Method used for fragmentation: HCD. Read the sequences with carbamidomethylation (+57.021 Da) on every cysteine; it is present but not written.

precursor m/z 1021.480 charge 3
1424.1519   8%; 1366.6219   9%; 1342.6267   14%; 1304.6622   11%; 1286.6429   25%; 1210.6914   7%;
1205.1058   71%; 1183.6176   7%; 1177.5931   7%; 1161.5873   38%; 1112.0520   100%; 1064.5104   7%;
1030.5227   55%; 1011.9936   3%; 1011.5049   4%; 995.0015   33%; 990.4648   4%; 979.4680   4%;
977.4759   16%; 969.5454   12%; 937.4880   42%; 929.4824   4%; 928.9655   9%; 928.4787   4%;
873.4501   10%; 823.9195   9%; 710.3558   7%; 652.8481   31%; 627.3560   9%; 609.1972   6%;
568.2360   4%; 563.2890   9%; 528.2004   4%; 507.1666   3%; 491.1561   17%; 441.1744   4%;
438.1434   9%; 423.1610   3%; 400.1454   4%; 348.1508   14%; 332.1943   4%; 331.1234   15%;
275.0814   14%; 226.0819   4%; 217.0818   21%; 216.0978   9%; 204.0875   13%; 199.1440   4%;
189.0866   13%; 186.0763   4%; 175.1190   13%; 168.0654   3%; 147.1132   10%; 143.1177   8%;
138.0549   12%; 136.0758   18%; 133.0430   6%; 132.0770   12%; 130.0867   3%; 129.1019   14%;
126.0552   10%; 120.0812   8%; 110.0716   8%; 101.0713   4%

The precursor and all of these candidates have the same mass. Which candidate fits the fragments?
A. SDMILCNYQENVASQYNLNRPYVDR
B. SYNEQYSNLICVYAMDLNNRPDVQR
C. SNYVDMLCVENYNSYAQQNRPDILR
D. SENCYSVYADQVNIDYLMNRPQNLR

D
Matched b and y ions stand at 1 for A, 1 for B, 1 for C and 16 for D.

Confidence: near certain, 99%
Marked peaks: 101.0713: immonium Q | 133.0430: immonium C(cam) | 136.0758: immonium Y | 175.1190: y1 | 189.0866: a2 | 217.0818: b2 | 275.0814: int NC | 331.1234: b3 | 438.1434: int NCY | 491.1561: b4 | 627.3560: y5 | 652.8481: y10 2+ | 710.3558: y11 2+ | 823.9195: y13 2+ | 873.4501: y14 2+ | 928.4787: y15-H2O 2+ | 928.9655: y15-NH3 2+ | 937.4880: y15 2+ | 995.0015: y16 2+ | 1011.5049: y8-NH3 | 1030.5227: y17 2+ | 1112.0520: y18 2+ | 1161.5873: y19 2+ | 1205.1058: y20 2+ | 1286.6429: y21 2+